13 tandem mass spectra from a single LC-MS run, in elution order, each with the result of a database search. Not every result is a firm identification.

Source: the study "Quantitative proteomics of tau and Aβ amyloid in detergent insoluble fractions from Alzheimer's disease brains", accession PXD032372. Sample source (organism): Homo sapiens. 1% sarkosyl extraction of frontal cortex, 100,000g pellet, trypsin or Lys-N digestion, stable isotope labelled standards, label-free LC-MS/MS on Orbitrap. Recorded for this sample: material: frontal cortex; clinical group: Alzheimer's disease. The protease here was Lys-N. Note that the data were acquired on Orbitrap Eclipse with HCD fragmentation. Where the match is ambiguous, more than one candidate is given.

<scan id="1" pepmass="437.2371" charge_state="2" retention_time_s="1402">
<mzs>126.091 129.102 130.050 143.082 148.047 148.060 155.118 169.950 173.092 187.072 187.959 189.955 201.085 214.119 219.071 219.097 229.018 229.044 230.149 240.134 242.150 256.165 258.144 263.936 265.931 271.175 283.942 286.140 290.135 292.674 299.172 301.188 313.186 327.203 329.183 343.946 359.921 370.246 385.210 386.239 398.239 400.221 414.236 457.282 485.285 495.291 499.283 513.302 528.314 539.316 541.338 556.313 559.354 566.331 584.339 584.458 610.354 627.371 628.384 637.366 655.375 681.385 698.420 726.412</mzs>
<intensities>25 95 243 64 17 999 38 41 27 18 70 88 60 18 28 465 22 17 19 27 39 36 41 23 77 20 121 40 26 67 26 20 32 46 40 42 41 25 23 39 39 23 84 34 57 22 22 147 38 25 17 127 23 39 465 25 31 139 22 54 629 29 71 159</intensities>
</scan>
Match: KEGVVAAAE
Probability: 0.99
Not ruled out: none found
Modified residues: none | Formula: C37H64N10O14
Ion assignments: 130.050 -> y1-H2O, 143.082 -> internal-AA, 148.060 -> y1, 187.072 -> internal-EG, 201.085 -> y2-H2O, 214.119 -> internal-AAA, 219.097 -> y2, 230.149 -> a2, 240.134 -> b2-H2O, 242.150 -> internal-VAA, 256.165 -> internal-GVV, 258.144 -> b2, 286.140 -> internal-EGV, 290.135 -> y3, 292.674 -> b6^2+, 313.186 -> internal-VAAA, 327.203 -> internal-GVVA, 385.210 -> internal-EGVV, 386.239 -> a4, 414.236 -> b4, 495.291 -> b5-H2O, 513.302 -> b5, 566.331 -> b6-H2O, 584.339 -> b6, 637.366 -> b7-H2O, 655.375 -> b7, 698.420 -> a8, 726.412 -> b8

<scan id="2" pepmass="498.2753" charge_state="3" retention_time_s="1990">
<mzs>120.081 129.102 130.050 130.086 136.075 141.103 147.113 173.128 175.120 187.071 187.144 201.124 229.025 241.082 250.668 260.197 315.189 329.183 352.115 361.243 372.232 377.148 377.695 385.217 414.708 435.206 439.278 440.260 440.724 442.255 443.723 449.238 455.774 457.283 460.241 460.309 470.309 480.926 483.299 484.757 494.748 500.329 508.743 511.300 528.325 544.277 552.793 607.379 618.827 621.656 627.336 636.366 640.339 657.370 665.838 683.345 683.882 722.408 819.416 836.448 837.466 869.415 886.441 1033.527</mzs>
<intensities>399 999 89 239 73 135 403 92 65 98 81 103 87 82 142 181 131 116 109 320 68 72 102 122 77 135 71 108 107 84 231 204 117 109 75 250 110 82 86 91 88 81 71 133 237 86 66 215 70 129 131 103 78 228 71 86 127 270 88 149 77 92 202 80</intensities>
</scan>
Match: KRTAAENDFVTLK
Probability: 0.99
Not ruled out: none found
Modified residues: none | Formula: C65H109N19O21 | Protein: Keratin, type II cytoskeletal 2 epidermal (KRT2, P35908) | Position in protein: 274-286
Ion assignments: 120.081 -> immonium F, 129.102 -> y1-H2O, 130.086 -> y1-NH3, 147.113 -> y1, 173.128 -> internal-VT-CO, 201.124 -> internal-VT, 260.197 -> y2, 329.183 -> b6^2+, 361.243 -> y3, 377.148 -> internal-NDF, 377.695 -> b7-NH3^2+, 435.206 -> b8-NH3^2+, 439.278 -> b4-H2O, 440.260 -> b4-NH3, 443.723 -> b8^2+, 457.283 -> b4, 460.309 -> y4, 500.329 -> a5, 508.743 -> b9-NH3^2+, 511.300 -> b5-NH3, 528.325 -> b5, 607.379 -> y5, 640.339 -> b6-NH3, 657.370 -> b6, 722.408 -> y6, 819.416 -> y7-NH3, 836.448 -> y7, 869.415 -> b8-NH3, 886.441 -> b8

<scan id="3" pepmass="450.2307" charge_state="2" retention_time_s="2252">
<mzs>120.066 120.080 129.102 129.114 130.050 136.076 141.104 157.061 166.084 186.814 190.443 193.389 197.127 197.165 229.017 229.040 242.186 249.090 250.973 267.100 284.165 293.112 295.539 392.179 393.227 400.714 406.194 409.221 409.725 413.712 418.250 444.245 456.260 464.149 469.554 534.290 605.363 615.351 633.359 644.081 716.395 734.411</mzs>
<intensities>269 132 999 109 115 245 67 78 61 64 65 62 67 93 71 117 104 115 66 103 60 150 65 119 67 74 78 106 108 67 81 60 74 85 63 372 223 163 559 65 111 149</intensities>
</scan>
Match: KLYEVM[Oxidation]T
Probability: 0.99
Not ruled out: none found
Modified residues: oxidation on M6 | Formula: C40H66N8O13S | Protein: Amphiphysin (AMPH, P49418) | Position in protein: 226-232
Ion assignments: 120.066 -> y1, 136.076 -> immonium Y, 242.186 -> b2, 249.090 -> y2-H2O, 267.100 -> y2, 392.179 -> internal-YEV, 406.194 -> internal-LYE, 534.290 -> b4, 605.363 -> a5, 615.351 -> b5-H2O, 633.359 -> b5, 716.395 -> b6-CH4SO

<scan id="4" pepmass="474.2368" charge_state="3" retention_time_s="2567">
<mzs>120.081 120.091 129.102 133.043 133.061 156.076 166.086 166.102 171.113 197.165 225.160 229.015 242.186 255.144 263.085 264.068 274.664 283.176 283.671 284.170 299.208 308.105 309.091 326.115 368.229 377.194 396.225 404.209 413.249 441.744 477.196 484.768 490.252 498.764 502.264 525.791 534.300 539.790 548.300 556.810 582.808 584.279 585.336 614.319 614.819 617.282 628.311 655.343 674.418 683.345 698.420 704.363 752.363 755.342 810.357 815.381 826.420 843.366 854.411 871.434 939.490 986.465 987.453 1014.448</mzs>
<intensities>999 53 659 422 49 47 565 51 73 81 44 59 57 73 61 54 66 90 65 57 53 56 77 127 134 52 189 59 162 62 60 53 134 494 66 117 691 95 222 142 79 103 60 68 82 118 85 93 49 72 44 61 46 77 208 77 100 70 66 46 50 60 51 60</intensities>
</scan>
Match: KLGNPTDRNVC[Carbamidomethyl]F
Probability: 0.99
Not ruled out: none found
Modified residues: carbamidomethylation on C11 | Formula: C60H97N19O19S | Protein: Vesicle-associated membrane protein-associated protein B/C (VAPB, O95292) | Position in protein: 31-42
Ion assignments: 120.081 -> immonium F, 133.043 -> immonium C(cam), 166.086 -> y1, 171.113 -> internal-LG, 225.160 -> b2-NH3, 242.186 -> b2, 299.208 -> b3, 308.105 -> y2-H2O, 326.115 -> y2, 396.225 -> b4-NH3, 413.249 -> b4, 441.744 -> b8^2+, 490.252 -> b9-NH3^2+, 498.764 -> b9^2+, 539.790 -> b10-NH3^2+, 548.300 -> b10^2+, 584.279 -> internal-PTDRN, 628.311 -> b11^2+, 683.345 -> internal-PTDRNV, 810.357 -> y6

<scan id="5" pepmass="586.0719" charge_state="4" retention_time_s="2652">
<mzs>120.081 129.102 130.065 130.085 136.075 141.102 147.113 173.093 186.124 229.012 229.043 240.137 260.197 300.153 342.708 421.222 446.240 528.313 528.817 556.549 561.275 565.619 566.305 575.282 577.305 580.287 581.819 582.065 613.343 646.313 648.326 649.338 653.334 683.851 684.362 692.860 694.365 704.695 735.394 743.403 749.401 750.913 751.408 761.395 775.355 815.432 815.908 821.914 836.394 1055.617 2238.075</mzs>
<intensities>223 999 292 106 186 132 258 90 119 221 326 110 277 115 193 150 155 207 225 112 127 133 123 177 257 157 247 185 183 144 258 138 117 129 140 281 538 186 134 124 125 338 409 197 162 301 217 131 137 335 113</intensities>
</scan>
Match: KRQAEVELASRVKAEAEAARE
Probability: 0.90
Not ruled out: none found
Modified residues: none | Formula: C97H169N33O34 | Protein: Plectin (PLEC, Q15149) | Position in protein: 1647-1667
Ion assignments: 421.222 -> b7^2+, 446.240 -> y4, 575.282 -> y5, 581.819 -> prec-NH3^4+, 582.065 -> prec-NH3^4+ iso1, 613.343 -> b5, 646.313 -> y6, 694.365 -> y13^2+, 750.913 -> y14^2+, 751.408 -> y14^2+ iso1, 775.355 -> y7, 815.432 -> y15^2+

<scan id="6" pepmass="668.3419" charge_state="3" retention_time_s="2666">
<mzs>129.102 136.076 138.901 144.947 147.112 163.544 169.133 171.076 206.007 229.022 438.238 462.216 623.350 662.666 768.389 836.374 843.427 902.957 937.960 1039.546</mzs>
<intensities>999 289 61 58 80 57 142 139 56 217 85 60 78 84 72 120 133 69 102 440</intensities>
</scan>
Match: KAYEDQTKPVLEYYQK
Probability: 0.90
Not ruled out: none found
Modified residues: none | Formula: C92H139N21O29 | Protein: GTP:AMP phosphotransferase AK3, mitochondrial (AK3, Q9UIJ7) | Position in protein: 174-189
Ion assignments: 129.102 -> y1-H2O, 136.076 -> immonium Y, 147.112 -> y1, 438.238 -> y3, 662.666 -> prec-NH3^3+, 836.374 -> b7, 843.427 -> y6, 937.960 -> y15^2+, 1039.546 -> y8

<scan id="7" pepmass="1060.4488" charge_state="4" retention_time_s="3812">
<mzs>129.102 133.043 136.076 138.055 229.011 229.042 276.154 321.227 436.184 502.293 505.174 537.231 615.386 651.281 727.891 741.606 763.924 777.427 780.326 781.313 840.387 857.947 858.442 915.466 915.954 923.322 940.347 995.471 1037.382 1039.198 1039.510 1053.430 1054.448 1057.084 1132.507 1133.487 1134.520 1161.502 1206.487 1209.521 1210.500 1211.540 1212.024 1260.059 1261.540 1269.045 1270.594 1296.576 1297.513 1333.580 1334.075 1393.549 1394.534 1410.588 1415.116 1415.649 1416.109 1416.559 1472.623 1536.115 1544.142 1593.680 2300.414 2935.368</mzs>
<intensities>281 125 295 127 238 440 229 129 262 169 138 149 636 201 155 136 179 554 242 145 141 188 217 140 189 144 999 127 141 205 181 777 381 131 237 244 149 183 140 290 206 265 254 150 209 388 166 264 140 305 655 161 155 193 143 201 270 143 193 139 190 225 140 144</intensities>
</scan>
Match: KPLYIPSNRVNDGVC[Carbamidomethyl]DC[Carbamidomethyl]C[Carbamidomethyl]DGTDEYNSGVIC[Carbamidomethyl]ENTC[Carbamidomethyl]KE
Probability: 0.99
Not ruled out: none found
Modified residues: carbamidomethylation on C15, carbamidomethylation on C17, carbamidomethylation on C18, carbamidomethylation on C30 and carbamidomethylation on C34 | Formula: C171H268N50O66S5 | Protein: Glucosidase 2 subunit beta (PRKCSH, P14314) | Position in protein: 83-118
Ion assignments: 133.043 -> immonium C(cam), 136.076 -> immonium Y, 276.154 -> y2, 321.227 -> b3-H2O, 436.184 -> y3, 502.293 -> b4, 505.174 -> internal-C[Carbamidomethyl]ENT, 537.231 -> y4, 615.386 -> b5, 651.281 -> y5, 727.891 -> b13^2+, 777.427 -> b14^2+, 780.326 -> y6, 923.322 -> y7-NH3, 940.347 -> y7, 1053.430 -> y8, 1132.507 -> b19^2+, 1209.521 -> y10, 1211.540 -> b21^2+, 1260.059 -> b22-H2O^2+, 1269.045 -> b22^2+, 1296.576 -> y11, 1333.580 -> b23^2+, 1334.075 -> b23^2+ iso1, 1393.549 -> y12-NH3, 1410.588 -> y12, 1415.116 -> b24^2+, 1544.142 -> b27^2+, 1593.680 -> b28^2+

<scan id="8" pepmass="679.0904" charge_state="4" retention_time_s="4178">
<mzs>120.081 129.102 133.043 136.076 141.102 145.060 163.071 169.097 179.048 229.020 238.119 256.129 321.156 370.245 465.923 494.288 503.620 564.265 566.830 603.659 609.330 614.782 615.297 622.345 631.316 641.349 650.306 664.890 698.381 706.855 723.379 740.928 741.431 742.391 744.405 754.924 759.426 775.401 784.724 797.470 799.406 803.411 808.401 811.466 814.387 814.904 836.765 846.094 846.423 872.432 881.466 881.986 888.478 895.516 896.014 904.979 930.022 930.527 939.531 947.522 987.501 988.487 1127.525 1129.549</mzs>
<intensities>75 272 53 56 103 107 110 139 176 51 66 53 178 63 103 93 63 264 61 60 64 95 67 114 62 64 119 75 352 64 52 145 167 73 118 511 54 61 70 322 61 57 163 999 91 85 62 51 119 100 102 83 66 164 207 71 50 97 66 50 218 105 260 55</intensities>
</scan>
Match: KIQC[Carbamidomethyl]TLQDVGSALATPC[Carbamidomethyl]SSAREAHL
Probability: 0.90
Not ruled out: none found
Modified residues: carbamidomethylation on C4 and carbamidomethylation on C17 | Formula: C112H189N35O39S2 | Protein: Corrinoid adenosyltransferase MMAB (MMAB, Q96EY8) | Position in protein: 116-140
Ion assignments: 133.043 -> immonium C(cam), 370.245 -> b3, 564.265 -> y10^2+, 614.782 -> y11^2+, 631.316 -> b5, 650.306 -> y12^2+, 706.855 -> y13^2+, 744.405 -> b6, 814.387 -> y16^2+, 987.501 -> b8, 1127.525 -> y10

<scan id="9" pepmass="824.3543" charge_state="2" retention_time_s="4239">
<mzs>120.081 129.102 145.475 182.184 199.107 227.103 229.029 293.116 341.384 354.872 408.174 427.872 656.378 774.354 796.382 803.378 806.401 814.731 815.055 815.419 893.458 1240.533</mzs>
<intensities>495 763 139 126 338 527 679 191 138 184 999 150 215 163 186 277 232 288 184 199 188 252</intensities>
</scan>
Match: KVC[Carbamidomethyl]M[Oxidation]DLNDTFPEY
Probability: 0.60
Not ruled out: none found
Ion assignments: 120.081 -> immonium F, 293.116 -> y2-H2O, 408.174 -> y3, 1240.533 -> b10

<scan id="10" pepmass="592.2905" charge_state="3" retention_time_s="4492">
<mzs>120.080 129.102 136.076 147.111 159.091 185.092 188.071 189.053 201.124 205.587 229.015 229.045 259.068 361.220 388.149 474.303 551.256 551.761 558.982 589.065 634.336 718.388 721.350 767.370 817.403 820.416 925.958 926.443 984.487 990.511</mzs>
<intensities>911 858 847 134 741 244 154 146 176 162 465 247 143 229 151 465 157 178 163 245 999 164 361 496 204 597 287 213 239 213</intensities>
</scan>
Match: KSTQFEYAWC[Carbamidomethyl]LVRS
Probability: 0.90
Not ruled out: none found
Modified residues: carbamidomethylation on C10 | Formula: C80H119N21O23S | Protein: Mitochondrial fission 1 protein (FIS1, Q9Y3D6) | Position in protein: 32-45
Ion assignments: 120.080 -> immonium F, 136.076 -> immonium Y, 159.091 -> b3^2+, 361.220 -> y3, 474.303 -> y4, 634.336 -> y5, 721.350 -> b6, 820.416 -> y6

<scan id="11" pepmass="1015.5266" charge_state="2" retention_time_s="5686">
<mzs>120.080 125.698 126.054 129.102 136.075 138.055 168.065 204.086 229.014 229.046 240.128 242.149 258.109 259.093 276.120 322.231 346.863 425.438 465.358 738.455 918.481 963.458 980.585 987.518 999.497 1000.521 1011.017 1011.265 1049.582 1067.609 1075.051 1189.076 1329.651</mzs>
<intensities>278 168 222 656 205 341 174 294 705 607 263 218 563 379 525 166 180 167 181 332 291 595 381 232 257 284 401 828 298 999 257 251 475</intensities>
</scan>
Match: KTGPQLLELSPGEGFSIQE
Probability: 0.60
Not ruled out: none found
Ion assignments: 120.080 -> immonium F, 258.109 -> y2-H2O, 259.093 -> y2-NH3, 276.120 -> y2, 738.455 -> b7, 963.458 -> y9, 980.585 -> b9, 1067.609 -> b10

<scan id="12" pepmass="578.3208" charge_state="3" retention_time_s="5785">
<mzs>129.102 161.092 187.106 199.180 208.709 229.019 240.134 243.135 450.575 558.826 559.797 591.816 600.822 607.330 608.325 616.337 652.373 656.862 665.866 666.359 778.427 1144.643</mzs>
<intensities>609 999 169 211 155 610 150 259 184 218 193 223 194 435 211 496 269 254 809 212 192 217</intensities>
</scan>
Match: KEFGDKVNLLSVLEAA
Probability: 0.90
Not ruled out: none found
Modified residues: none | Formula: C78H129N19O25 | Protein: Peroxiredoxin-like 2A (PRXL2A, Q9BRX8) | Position in protein: 201-216
Ion assignments: 161.092 -> y2, 187.106 -> internal-SV, 240.134 -> b2-H2O, 243.135 -> internal-LE, 607.330 -> b11-H2O^2+, 616.337 -> b11^2+, 656.862 -> b12-H2O^2+, 665.866 -> b12^2+, 778.427 -> b14-NH3^2+, 1144.643 -> b10

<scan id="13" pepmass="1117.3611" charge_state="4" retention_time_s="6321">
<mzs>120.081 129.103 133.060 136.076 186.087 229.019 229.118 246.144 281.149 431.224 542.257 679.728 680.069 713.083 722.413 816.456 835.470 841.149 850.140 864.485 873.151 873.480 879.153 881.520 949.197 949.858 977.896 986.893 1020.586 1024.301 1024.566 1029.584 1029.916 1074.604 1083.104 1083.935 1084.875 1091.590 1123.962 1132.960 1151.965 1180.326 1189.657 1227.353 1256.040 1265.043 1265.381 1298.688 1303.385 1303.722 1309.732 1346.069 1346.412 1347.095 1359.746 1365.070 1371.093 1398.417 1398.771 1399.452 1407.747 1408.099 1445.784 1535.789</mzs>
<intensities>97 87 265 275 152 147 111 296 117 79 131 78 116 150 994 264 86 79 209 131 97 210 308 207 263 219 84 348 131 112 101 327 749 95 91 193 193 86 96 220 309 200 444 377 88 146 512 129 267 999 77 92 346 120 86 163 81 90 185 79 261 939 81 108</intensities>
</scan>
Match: KGILRTPDTIRRFQSVPAQPGQTSPLLQYFGILLDQGQLN
Probability: 0.99
Not ruled out: none found
Modified residues: none | Formula: C201H325N57O58 | Protein: Clathrin heavy chain 1 (CLTC, Q00610) | Position in protein: 389-428
Ion assignments: 120.081 -> immonium F, 133.060 -> y1, 136.076 -> immonium Y, 186.087 -> internal-GQ, 229.118 -> y2-NH3, 246.144 -> y2, 431.224 -> y4, 542.257 -> y5-NH3, 679.728 -> b18^3+, 722.413 -> b19^3+, 816.456 -> b22^3+, 850.140 -> b23^3+, 864.485 -> b8-NH3, 879.153 -> b24^3+, 881.520 -> b8, 949.197 -> b26^3+, 986.893 -> b27^3+, 1029.584 -> b28^3+, 1029.916 -> b28^3+ iso1, 1074.604 -> b19-NH3^2+, 1083.104 -> b19^2+, 1083.935 -> b29^3+, 1132.960 -> b30^3+, 1151.965 -> b31^3+, 1189.657 -> b32^3+, 1227.353 -> b33^3+, 1265.043 -> b34^3+, 1265.381 -> b34^3+ iso1, 1303.385 -> b35^3+, 1303.722 -> b35^3+ iso1, 1346.069 -> b36^3+, 1346.412 -> b36^3+ iso1, 1365.070 -> b37^3+